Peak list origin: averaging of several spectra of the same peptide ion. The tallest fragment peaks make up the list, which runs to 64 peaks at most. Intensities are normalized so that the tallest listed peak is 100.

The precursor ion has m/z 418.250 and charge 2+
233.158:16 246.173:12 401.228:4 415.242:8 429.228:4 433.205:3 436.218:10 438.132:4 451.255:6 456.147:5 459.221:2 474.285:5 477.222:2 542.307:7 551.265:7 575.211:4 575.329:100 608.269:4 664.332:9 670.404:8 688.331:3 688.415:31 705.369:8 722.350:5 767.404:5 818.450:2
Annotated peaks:
m/z 246.173: y_2+
m/z 474.285: y_4+
m/z 575.329: y_5+
m/z 688.415: y_6+
m/z 477.222: b_4+
m/z 670.404: y_6-H2O+
m/z 459.221: b_4-H2O+
m/z 233.158: a_2+
m/z 429.228: int(TDLV)
Rank 1: FITDLVK, 99%
Modifications: none | Calculated mass: 834.4851 Da | Intensity explained: 66% | Cleavages seen: 5 of 6 | Order not shown by the fragments: V6-K7

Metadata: Organism of origin: Zea mays. Fragmentation mode: CID.